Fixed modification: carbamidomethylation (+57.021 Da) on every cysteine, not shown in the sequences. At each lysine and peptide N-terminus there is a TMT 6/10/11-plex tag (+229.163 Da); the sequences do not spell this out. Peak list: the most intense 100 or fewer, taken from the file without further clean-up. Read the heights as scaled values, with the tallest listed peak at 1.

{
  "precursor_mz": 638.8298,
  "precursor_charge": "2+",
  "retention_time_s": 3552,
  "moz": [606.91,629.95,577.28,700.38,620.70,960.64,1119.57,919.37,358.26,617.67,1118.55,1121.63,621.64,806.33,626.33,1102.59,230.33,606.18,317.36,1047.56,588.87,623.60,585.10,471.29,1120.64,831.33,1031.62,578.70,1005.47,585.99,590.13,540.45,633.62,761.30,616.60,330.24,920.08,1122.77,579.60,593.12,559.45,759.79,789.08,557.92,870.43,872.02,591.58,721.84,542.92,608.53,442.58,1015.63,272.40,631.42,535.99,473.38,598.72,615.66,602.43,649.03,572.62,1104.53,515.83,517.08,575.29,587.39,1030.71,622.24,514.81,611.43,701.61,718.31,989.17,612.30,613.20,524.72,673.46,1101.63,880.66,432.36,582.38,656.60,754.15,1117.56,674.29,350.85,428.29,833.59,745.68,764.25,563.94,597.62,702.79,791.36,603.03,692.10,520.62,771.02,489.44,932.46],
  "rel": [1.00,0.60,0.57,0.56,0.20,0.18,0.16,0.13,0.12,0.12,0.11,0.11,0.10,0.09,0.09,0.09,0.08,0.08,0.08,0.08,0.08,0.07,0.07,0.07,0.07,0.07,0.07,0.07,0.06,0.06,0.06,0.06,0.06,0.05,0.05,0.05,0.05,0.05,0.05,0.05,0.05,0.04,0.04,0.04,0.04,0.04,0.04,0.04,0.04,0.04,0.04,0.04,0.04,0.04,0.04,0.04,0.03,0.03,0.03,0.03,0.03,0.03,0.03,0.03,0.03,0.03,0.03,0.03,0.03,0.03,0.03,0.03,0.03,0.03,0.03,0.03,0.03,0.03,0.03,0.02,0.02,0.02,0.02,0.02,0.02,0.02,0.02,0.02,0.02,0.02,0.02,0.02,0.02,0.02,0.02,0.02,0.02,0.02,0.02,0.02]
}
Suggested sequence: QLNDMEAAR (99%)
Elemental formula: C49[13C]4H90N15[15N]O18S | Precursor error: +0.5 ppm | Matched intensity: 34% | Organism: Paratrimastix pyriformis | Measured neutral mass: 1275.645 Da | Order not shown by the fragments: N3-D4
What each peak is: 330.24 -> a1, 358.26 -> b1, 428.29 -> y4-H2O, 471.29 -> b2, 577.28 -> y5, 629.95 -> p-H2O 2+, 700.38 -> b4, 806.33 -> y7, 831.33 -> b5, 919.37 -> y8, 960.64 -> b6, 1102.59 -> b8

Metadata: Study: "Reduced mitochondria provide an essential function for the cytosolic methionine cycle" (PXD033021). Sample: Paratrimastix pyriformis. Experimental condition: material: cells; tmt channels: differential centrifugation subcellular fractions (LOPIT). The proteins had been digested by trypsin. How were the spectra acquired? On Orbitrap Fusion, using CID. MS2 resolution: low (0.5 m/z tolerance).